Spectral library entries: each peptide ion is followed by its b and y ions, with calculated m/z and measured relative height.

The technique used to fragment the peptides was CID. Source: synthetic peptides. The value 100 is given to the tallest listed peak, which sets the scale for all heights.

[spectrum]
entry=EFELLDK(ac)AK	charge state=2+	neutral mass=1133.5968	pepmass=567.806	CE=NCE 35
988.499[3] [b8]
917.461[1] [b7]
858.493[14] [y7]
747.356[2] [b6]
729.451[31] [y6]
632.329[7] [b5]
616.366[74] [y5]
519.245[4] [b4]
503.282[100] [y4]
429.750[4] [y7^2]
406.161[5] [b3]
388.255[40] [y3]
277.118[3] [b2]
218.150[3] [y2]

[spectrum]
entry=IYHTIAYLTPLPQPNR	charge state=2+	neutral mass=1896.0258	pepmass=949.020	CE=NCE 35
1722.921[3] [b15]
1620.886[1] [y14]
1511.826[11] [b13]
1483.827[13] [y13]
1383.767[9] [b12]
1382.779[14] [y12]
1286.714[21] [b11]
1269.695[69] [y11]
1198.658[44] [y10]
1173.630[1] [b10]
1076.578[55] [b9]
1035.595[37] [y9]
975.530[51] [b8]
922.510[85] [y8]
892.478[4] [y15^2]
862.446[34] [b7]
821.463[100] [y7]
810.946[30] [y14^2]
804.943[2] [b14^2]
724.410[3] [y6]
699.382[26] [b6]
692.387[1] [b12^2]
691.893[2] [y12^2]
628.345[16] [b5]
611.326[39] [y5]
515.261[9] [b4]
414.214[6] [b3]
386.215[9] [y3]

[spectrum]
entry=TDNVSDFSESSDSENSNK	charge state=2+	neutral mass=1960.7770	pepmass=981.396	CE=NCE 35
1815.679[6] [b17]
1701.636[5] [b16]
1631.667[10] [y15]
1614.604[7] [b15]
1532.598[95] [y14]
1500.561[10] [b14]
1445.566[44] [y13]
1371.518[3] [b13]
1330.539[61] [y12]
1284.486[20] [b12]
1183.471[100] [y11]
1169.459[10] [b11]
1096.439[44] [y10]
1082.427[17] [b10]
995.395[12] [b9]
967.396[72] [y9]
930.872[4] [y17^2]
880.364[39] [y8]
873.358[18] [y16^2]
866.353[18] [b8]
816.337[3] [y15^2]
793.332[29] [y7]
779.321[31] [b7]
766.803[3] [y14^2]
678.305[31] [y6]
665.773[1] [y12^2]
632.252[13] [b6]
591.273[7] [y5]
548.723[1] [y10^2]
517.225[7] [b5]
462.231[13] [y4]
430.193[12] [b4]
348.188[5] [y3]
331.125[5] [b3]

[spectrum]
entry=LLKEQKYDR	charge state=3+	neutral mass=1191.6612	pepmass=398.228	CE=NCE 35
838.405[2] [y6]
709.363[2] [y5]
612.372[2] [b5]
581.304[3] [y4]
540.296[75] [y8^2]
509.782[7] [b8^2]
484.313[65] [b4]
483.754[100] [y7^2]
453.209[56] [y3]
452.269[6] [b7^2]
419.706[6] [y6^2]
370.737[22] [b6^2]
355.270[22] [b3]
306.689[2] [b5^2]
291.156[5] [y4^2]
290.146[14] [y2]
242.660[2] [b4^2]
227.175[10] [b2]
175.119[13] [y1]

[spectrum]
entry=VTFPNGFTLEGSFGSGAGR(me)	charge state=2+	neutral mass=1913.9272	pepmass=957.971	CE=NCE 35
1669.786[1] [b17]
1567.750[7] [y16]
1470.697[2] [y15]
1397.674[1] [b13]
1356.654[6] [y14]
1299.633[4] [y13]
1250.605[1] [b12]
1163.573[1] [b11]
1152.564[19] [y12]
1106.552[5] [b10]
1051.517[10] [y11]
977.509[1] [b9]
938.433[15] [y10]
908.437[2] [y18^2]
864.425[1] [b8]
857.913[66] [y17^2]
809.390[21] [y9]
784.379[100] [y16^2]
763.377[4] [b7]
752.369[4] [y8]
665.337[5] [y7]
518.268[5] [y6]
461.247[2] [y5]
374.215[2] [y4]

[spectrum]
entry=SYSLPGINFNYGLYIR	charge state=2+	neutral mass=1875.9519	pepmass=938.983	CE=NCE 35
1426.700[40] [b13]
1329.695[3] [y11]
1272.674[2] [y10]
1256.595[2] [b11]
1159.589[20] [y9]
1045.547[6] [y8]
979.488[1] [b9]
898.478[5] [y7]
832.420[1] [b8]
813.936[7] [y14^2]
784.435[3] [y6]
770.420[6] [y13^2]
718.377[5] [b7]
713.878[100] [y12^2]
621.372[5] [y5]
564.350[1] [y4]
451.219[5] [b4]
338.135[2] [b3]

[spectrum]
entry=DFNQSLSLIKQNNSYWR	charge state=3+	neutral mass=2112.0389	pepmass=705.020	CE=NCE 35
1095.533[1] [y8]
1018.520[11] [b9]
969.971[2] [b16^2]
967.438[10] [y7]
925.979[100] [y15^2]
905.436[4] [b8]
868.958[18] [y14^2]
839.379[6] [y6]
804.928[65] [y13^2]
795.400[4] [b14^2]
792.352[2] [b7]
761.412[29] [y12^2]
751.884[5] [b13^2]
725.337[6] [y5]
694.862[5] [b12^2]
661.354[19] [y10^2]
637.841[3] [b11^2]
611.294[20] [y4]
604.812[26] [y9^2]
592.236[8] [b5]
573.811[3] [b10^2]
548.270[41] [y8^2]
524.262[6] [y3]
505.204[7] [b4]
484.223[2] [y7^2]
377.146[3] [b3]
361.198[3] [y2]
263.103[7] [b2]

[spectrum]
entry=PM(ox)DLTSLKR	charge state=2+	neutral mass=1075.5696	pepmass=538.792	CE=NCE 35
979.524[10] [y8]
902.465[21] [b8]
832.489[100] [y7]
774.370[7] [b7]
717.462[41] [y6]
661.286[7] [b6]
604.378[52] [y5]
574.254[7] [b5]
503.330[38] [y4]
490.266[48] [y8^2]
473.206[21] [b4]
451.736[10] [b8^2]
416.298[17] [y3]
360.122[31] [b3]
359.235[3] [y6^2]
303.214[10] [y2]
245.095[24] [b2]
175.119[21] [y1]

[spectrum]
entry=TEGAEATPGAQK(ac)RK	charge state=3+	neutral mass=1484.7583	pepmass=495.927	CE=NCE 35
826.489[2] [y7]
692.863[7] [y13^2]
672.415[2] [y5]
670.334[1] [b13^2]
628.341[100] [y12^2]
599.831[9] [y11^2]
564.312[40] [y10^2]
499.791[2] [y9^2]
488.199[1] [b5]
464.272[10] [y8^2]
413.748[13] [y7^2]
359.156[5] [b4]
288.119[4] [b3]
231.098[32] [b2]

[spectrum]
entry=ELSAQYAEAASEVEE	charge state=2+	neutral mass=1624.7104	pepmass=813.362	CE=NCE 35
1478.665[7] [b14]
1349.622[50] [b13]
1296.559[5] [y12]
1250.554[35] [b12]
1225.522[5] [y11]
1121.511[21] [b11]
1097.463[23] [y10]
1034.479[100] [b10]
963.442[44] [b9]
934.400[27] [y9]
892.405[65] [b8]
863.363[36] [y8]
763.362[32] [b7]
734.320[72] [y7]
692.325[27] [b6]
663.283[34] [y6]
592.246[61] [y5]
529.262[13] [b5]
505.214[15] [y4]
401.203[3] [b4]
376.171[17] [y3]
330.166[3] [b3]
277.103[14] [y2]
243.134[2] [b2]

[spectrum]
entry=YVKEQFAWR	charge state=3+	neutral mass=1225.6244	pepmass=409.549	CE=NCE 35
836.405[3] [y6]
795.404[2] [b6]
648.335[5] [b5]
579.304[11] [y4]
532.288[32] [y8^2]
520.277[3] [b4]
482.754[100] [y7^2]
433.724[9] [b7^2]
432.235[29] [y3]
398.205[13] [b6^2]
391.234[8] [b3]
361.198[26] [y2]
324.671[2] [b5^2]
290.156[4] [y4^2]
263.139[12] [b2]
216.621[3] [y3^2]
175.119[1] [y1]

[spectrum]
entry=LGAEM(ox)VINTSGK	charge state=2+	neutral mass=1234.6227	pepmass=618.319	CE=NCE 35
1122.546[15] [y11]
1089.525[4] [b11]
1065.525[10] [y10]
1032.503[7] [b10]
994.487[33] [y9]
945.471[8] [b9]
865.445[86] [y8]
844.423[17] [b8]
730.380[40] [b7]
718.409[64] [y7]
561.777[17] [y11^2]
533.266[34] [y10^2]
518.228[16] [b5]
506.257[100] [y5]
497.747[12] [y9^2]
433.226[13] [y8^2]
392.214[43] [y4]
371.193[16] [b4]
359.708[3] [y7^2]
291.166[22] [y3]
242.150[9] [b3]
204.134[9] [y2]